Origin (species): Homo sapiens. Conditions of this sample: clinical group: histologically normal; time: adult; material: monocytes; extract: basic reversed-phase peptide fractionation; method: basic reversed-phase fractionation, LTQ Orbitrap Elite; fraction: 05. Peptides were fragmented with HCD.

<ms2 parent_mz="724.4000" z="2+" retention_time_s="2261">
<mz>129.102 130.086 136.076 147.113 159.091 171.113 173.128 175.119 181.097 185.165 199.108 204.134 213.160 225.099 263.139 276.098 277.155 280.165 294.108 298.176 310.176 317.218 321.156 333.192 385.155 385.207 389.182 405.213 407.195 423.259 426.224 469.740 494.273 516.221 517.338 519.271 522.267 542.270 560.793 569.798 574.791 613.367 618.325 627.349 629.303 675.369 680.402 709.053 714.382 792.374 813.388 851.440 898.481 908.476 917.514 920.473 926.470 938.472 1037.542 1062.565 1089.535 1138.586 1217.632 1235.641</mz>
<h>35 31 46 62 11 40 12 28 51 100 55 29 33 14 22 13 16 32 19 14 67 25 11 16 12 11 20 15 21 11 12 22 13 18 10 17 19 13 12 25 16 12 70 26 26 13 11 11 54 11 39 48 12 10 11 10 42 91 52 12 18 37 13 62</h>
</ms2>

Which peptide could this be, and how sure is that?
VLPTVSHSGFLYK
ID confidence: 0.99

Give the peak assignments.
147.113 -> y1 +K, 310.176 -> y2 +Y, 423.259 -> y3 +L, 627.349 -> y5 +GF, 714.382 -> y6 +S, 851.440 -> y7 +H, 426.224 -> y7(2+), 938.472 -> y8 +S, 469.740 -> y8(2+), 1037.542 -> y9 +V, 519.271 -> y9(2+), 1138.586 -> y10 +T, 569.798 -> y10(2+), 1235.641 -> y11 +P, 618.325 -> y11(2+), 213.160 -> b2 +VL, 129.102 -> y1-18, 130.086 -> y1-17, 560.793 -> y10-18(2+), 1217.632 -> y11-18, 185.165 -> a2, 171.113 -> int(PT-28), 181.097 -> int(PT-18), 199.108 -> int(PT), 225.099 -> int(SH), 277.155 -> int(LY), 280.165 -> int(PTV-18), 298.176 -> int(PTV), 385.207 -> int(PTVS), 405.213 -> int(SGFL), 522.267 -> int(PTVSH), 136.076 -> imm. Y

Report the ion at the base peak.
m/z 185.165 represents a2, namely the first 2 residues (VL), charge 1+, minus CO.